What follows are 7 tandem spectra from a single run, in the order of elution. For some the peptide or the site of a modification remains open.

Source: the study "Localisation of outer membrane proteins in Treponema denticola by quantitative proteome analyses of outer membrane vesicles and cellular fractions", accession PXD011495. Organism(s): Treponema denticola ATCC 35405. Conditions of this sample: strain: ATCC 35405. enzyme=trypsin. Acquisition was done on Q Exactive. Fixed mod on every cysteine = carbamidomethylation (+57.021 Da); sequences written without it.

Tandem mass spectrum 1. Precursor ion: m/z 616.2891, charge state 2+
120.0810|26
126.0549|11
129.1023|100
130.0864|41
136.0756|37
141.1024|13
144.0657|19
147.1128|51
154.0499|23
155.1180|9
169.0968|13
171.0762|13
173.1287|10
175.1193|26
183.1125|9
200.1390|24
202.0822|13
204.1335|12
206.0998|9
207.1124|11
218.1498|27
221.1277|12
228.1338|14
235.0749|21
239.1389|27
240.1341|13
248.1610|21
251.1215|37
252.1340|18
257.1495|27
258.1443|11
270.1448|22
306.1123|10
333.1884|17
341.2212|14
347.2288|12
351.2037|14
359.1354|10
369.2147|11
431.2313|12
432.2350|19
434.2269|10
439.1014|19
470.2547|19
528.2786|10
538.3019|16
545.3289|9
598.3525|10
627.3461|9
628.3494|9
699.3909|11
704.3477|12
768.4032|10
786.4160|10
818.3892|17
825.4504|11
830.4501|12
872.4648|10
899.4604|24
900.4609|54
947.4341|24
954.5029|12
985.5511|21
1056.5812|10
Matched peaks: F immonium (120.0810) | y1-H2O (129.1023) | y1-NH3 (130.0864) | y1 (147.1128) | b2-CH4SO (171.0762) | b2 (235.0749) | y2-H2O (258.1443) | b3 (306.1123) | y4 (434.2269)
Rank 1: SM[Oxidation]AFSVSAGTEK picked at isotope +1
Posterior probability: 45%

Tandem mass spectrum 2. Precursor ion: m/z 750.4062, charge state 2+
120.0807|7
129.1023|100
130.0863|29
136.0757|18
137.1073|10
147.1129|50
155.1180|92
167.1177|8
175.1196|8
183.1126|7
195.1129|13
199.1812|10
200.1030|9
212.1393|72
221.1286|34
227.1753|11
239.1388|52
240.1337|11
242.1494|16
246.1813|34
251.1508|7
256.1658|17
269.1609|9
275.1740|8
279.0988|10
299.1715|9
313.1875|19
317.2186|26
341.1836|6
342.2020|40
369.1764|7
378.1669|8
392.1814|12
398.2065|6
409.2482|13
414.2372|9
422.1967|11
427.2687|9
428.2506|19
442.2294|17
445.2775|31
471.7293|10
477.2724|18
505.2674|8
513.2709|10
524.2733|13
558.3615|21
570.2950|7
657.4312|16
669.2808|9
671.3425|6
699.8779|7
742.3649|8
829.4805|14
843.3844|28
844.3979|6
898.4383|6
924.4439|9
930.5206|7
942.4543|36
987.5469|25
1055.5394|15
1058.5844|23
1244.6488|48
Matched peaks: y1-H2O (129.1023) | y1-NH3 (130.0863) | y1 (147.1129) | QA internal (200.1030) | b2-NH3 (239.1388) | IQ internal (242.1494) | y2 (246.1813) | b2 (256.1658) | QAV internal (299.1715) | b3 (313.1875) | y3 (317.2186) | a4 (414.2372) | b9²⁺ (422.1967) | y4-H2O (427.2687) | y4-NH3 (428.2506) | b4 (442.2294) | y4 (445.2775) | b10²⁺ (471.7293) | b5 (513.2709) | y5 (558.3615) | y6 (657.4312) | b7 (671.3425) | y8 (829.4805) | b9 (843.3844) | b10-H2O (924.4439) | y9 (930.5206) | b10 (942.4543) | y10 (987.5469) | b11 (1055.5394) | y11 (1058.5844) | y13 (1244.6488)
Rank 1: [Delta:H(2)C(2)]-TKGEAGTGDVIQAVK
Posterior probability: 85%

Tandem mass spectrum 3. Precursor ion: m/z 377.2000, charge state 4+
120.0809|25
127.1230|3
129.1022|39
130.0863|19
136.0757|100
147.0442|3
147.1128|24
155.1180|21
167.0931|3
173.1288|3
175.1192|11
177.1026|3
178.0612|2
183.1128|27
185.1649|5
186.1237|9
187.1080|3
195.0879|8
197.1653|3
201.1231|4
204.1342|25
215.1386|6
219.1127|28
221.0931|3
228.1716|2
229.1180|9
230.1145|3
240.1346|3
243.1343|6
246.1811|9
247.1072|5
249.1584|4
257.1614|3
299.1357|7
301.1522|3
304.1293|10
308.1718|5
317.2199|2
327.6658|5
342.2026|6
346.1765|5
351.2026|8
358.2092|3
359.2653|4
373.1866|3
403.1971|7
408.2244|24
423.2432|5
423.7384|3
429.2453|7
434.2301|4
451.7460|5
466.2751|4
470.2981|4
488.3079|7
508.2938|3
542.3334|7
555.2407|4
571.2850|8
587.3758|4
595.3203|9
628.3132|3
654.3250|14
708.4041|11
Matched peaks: Y immonium (136.0757) | y1 (175.1192) | a2 (299.1357) | LGH internal (308.1718) | y7²⁺ (451.7460) | y3 (466.2751) | y4 (595.3203) | y5 (708.4041)
Rank 1: YYYLGHLEYKR picked at isotope +1
Posterior probability: 85%
Elemental formula: C73H101N17O18

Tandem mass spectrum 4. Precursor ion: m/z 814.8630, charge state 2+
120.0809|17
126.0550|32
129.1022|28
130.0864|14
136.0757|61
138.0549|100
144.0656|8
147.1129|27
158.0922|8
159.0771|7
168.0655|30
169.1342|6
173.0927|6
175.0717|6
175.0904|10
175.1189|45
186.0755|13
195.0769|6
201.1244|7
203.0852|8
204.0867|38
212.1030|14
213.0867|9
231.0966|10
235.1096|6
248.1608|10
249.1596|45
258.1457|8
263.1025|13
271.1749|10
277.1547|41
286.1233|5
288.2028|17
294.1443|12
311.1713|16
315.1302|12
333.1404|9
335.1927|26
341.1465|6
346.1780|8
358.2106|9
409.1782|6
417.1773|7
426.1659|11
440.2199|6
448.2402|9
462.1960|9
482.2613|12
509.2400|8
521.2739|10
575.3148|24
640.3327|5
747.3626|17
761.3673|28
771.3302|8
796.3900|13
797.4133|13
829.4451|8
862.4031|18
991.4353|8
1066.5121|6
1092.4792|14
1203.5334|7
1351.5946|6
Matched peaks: Y immonium (136.0757) | y1-NH3 (158.0922) | y1 (175.1189) | a2 (249.1596) | y2-NH3 (271.1749) | b2 (277.1547) | y2 (288.2028) | y5 (575.3148) | y7 (747.3626) | y9 (991.4353) | y10 (1092.4792)
Rank 1: LYMQTEDGDGTEIR picked at isotope +1
Posterior probability: 80%
Other contenders: LYMQ[Deamidated]TEDGDGTEIR (confidence 10%)

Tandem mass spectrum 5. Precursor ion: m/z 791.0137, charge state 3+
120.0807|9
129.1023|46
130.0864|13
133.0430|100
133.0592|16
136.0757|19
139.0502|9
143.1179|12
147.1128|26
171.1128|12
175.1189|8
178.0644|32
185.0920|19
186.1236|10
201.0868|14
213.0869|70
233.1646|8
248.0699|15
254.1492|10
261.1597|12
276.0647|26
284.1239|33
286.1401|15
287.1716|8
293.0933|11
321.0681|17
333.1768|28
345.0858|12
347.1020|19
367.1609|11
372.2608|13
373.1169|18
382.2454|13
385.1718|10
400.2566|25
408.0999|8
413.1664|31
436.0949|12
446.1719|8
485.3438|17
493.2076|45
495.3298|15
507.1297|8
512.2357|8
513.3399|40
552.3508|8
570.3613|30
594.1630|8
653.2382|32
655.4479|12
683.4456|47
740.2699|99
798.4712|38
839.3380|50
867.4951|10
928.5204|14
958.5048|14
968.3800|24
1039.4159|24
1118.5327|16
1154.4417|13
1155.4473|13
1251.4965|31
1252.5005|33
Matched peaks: y1-H2O (129.1023) | y1-NH3 (130.0864) | C(cam) immonium (133.0430) | IG-CO internal (143.1179) | y1 (147.1128) | IG internal (171.1128) | PD-CO internal (185.0920) | b2 (186.1236) | AE internal (201.0868) | PD internal (213.0869) | SC internal (248.0699) | DC internal (276.0647) | PDA internal (284.1239) | GID internal (286.1401) | b3 (287.1716) | CC internal (321.0681) | y3 (333.1768) | CGE internal (347.1020) | a4 (372.2608) | CPD internal (373.1169) | b4-H2O (382.2454) | b4 (400.2566) | SCC internal (408.0999) | PDAE internal (413.1664) | DCC internal (436.0949) | GIDC internal (446.1719) | a5 (485.3438) | y4 (493.2076) | b5-H2O (495.3298) | CCGE internal (507.1297) | PDAEV internal (512.2357) | b5 (513.3399) | b6-H2O (552.3508) | b6 (570.3613) | y5 (653.2382) | a7 (655.4479) | b7 (683.4456) | y6 (740.2699) | b8 (798.4712) | y7 (839.3380) | b9 (958.5048) | y8 (968.3800) | y9 (1039.4159) | b10 (1118.5327) | y10 (1154.4417) | y10 13C (1155.4473) | y11 (1251.4965) | y11 13C (1252.5005)
Rank 1: KGTIIGIDCCPDAEVSCCGEK picked at isotope +2
Posterior probability: 99%
Elemental formula: C94H157N27O36S4

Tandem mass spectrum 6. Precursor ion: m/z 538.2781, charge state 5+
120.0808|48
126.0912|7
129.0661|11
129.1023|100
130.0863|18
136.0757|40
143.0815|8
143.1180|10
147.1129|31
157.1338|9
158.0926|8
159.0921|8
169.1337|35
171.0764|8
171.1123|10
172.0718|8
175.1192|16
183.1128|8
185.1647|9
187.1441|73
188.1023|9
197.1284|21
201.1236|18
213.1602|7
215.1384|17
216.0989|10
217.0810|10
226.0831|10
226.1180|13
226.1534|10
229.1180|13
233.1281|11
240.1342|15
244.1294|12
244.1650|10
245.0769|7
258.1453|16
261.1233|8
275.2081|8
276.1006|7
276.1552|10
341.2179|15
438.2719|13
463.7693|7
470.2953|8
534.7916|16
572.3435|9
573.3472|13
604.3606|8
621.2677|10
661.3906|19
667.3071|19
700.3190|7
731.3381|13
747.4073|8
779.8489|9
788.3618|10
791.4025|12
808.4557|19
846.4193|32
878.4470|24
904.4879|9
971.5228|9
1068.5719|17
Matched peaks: y1-H2O (129.1023) | y1-NH3 (130.0863) | y1 (147.1129) | a2 (187.1441) | b2-H2O (197.1284) | b2 (215.1384) | y2-H2O (258.1453) | y2 (276.1552) | b8²⁺ (463.7693) | LDKL internal (470.2953) | y5 (621.2677) | y11²⁺ (667.3071) | PKSEEE internal (700.3190) | y13²⁺ (731.3381) | y14-NH3²⁺ (779.8489) | y14²⁺ (788.3618) | y7 (846.4193)
Rank 1: TLDKLIQNAINGADEDKPKSEEEK picked at isotope +2
Posterior probability: 90%
Elemental formula: C113H189N31O44

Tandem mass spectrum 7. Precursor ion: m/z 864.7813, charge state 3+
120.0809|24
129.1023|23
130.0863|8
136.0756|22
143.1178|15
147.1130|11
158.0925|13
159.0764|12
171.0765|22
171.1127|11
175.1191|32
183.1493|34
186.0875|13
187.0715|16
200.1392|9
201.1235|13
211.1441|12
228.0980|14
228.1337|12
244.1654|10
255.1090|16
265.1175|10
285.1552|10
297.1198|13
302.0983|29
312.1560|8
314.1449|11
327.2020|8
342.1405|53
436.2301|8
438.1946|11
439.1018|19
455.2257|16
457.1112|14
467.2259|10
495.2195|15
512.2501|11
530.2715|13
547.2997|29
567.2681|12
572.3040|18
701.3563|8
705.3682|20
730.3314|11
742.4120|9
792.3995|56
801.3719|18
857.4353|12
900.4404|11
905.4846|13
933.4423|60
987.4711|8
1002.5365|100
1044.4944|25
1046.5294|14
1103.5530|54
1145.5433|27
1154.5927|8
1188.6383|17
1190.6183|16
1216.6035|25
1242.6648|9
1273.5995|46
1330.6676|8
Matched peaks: F immonium (120.0809) | y1-NH3 (158.0925) | y1 (175.1191) | GIN internal (285.1552) | b8²⁺ (467.2259) | y5-NH3 (530.2715) | y5 (547.2997) | b13²⁺ (701.3563) | y7 (705.3682) | y8 (792.3995) | y9 (905.4846) | b8 (933.4423) | y10 (1002.5365) | b9 (1046.5294) | b10 (1103.5530) | y12 (1190.6183) | b12 (1330.6676)
Rank 1: LRFENGTDIGINASTPISGTPGFAR picked at isotope +1
Posterior probability: 90%
Elemental formula: C113H179N33O37